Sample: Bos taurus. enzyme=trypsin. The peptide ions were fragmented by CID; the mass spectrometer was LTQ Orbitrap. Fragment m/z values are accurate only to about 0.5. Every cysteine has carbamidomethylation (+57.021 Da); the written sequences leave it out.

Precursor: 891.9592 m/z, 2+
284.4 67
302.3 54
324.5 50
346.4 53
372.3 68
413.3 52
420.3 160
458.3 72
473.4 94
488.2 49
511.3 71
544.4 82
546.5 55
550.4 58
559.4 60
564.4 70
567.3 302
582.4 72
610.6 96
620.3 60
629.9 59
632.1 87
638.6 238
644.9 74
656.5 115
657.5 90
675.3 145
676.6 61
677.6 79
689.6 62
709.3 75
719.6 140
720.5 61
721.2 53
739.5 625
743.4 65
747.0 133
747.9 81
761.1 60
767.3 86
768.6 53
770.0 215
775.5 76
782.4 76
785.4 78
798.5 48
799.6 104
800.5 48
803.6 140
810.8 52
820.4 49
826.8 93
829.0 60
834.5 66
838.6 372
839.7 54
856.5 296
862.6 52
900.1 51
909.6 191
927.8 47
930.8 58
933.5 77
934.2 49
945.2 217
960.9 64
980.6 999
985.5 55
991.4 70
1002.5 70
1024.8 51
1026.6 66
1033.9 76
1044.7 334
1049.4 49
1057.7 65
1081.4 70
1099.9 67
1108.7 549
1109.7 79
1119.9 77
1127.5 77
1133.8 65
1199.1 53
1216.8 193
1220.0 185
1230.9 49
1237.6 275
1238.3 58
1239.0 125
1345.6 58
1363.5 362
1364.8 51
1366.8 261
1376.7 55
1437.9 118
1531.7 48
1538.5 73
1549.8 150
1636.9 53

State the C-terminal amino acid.
The residue is lysine (K).

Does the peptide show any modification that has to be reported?
The answer is no.

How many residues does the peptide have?
Residues: 16.

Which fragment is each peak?
420.3 y3 | 567.3 y4 | 638.6 y5 | 739.5 y6 | 838.6 y7 | 909.6 y8 | 980.6 y9 | 1108.7 y10 | 1237.6 y11 | 1366.8 y12 | 1437.9 y13 | 719.6 y13²⁺ | 770.0 y14²⁺ | 826.8 y15²⁺ | 346.4 b3 | 675.3 b6 | 803.6 b7 | 473.4 b9²⁺ | 1044.7 b10 | 1216.8 b12 | 1363.5 b13 | 1549.8 b14 | 1636.9 b15 | 550.4 y4-NH3 | 610.6 y11-H2O²⁺ | 785.4 b7-H2O | 856.5 b8-H2O | 1026.6 b10-H2O | 1127.5 b11-H2O | 1345.6 b13-H2O | 839.7 y7 13C | 1109.7 y10 13C

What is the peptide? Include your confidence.
MLTAEEKAAVTAFWSK, firm

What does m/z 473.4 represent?
At m/z 473.4 the ion is b9²⁺, which denotes the first 9 residues (MLTAEEKAA), charge 2+.

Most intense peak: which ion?
m/z 980.6 is assigned as y9, that is, the last 9 residues (AAVTAFWSK), charge 1+.

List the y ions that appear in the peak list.
y3, y4, y5, y6, y7, y8, y9, y10, y11, y12, y13, y14 and y15.

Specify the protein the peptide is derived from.
Hemoglobin beta (HBB, D4QBB3), residues 1 to 16.